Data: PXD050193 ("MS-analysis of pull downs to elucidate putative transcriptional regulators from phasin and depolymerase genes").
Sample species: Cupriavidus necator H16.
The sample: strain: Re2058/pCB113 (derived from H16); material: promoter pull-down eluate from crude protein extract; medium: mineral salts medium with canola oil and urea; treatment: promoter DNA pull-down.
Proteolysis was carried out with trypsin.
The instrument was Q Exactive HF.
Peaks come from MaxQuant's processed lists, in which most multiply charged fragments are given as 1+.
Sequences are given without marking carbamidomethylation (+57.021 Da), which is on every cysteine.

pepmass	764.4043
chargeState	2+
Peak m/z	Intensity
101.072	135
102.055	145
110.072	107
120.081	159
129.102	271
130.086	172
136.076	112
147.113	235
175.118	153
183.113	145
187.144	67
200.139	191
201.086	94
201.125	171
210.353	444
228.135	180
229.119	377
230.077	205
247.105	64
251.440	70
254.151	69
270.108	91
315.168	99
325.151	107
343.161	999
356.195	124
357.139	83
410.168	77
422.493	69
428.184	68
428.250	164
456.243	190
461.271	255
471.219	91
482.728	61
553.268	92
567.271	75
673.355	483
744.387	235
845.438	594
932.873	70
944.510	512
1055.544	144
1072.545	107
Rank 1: LDNLQVTAPDGSAVK (99%)
Error: +0.0 ppm
Bonds covered: 9 of 14
Protein: ABC-type transporter, periplasmic component (H16_B2502, Q0JY90)
Protein's organism: Cupriavidus necator
Observed mass: 1526.794 Da
Order not shown by the fragments: L1-D2, P9-D10, G11-V14
Identified fragments:
- b3, 343.16
- y9, 845.44
- y10, 944.51
- y7, 673.36
- b2, 229.12
- y1-18, 129.10
- y5, 461.27
- y1, 147.11
- y8, 744.39
- internal DN, 230.08
- internal NL-28, 200.14
- b4, 456.24
- internal NL, 228.14
- y1-17, 130.09
- a2, 201.13
- a4, 428.25
- y11-17, 1055.54
- Imm-Q, 101.07
- internal NLQ, 356.20
- y11, 1072.55
- b3-18, 325.15
- a3, 315.17
- internal DNLQ, 471.22
- internal PDG, 270.11
- internal PDGS, 357.14
- b5-17, 567.27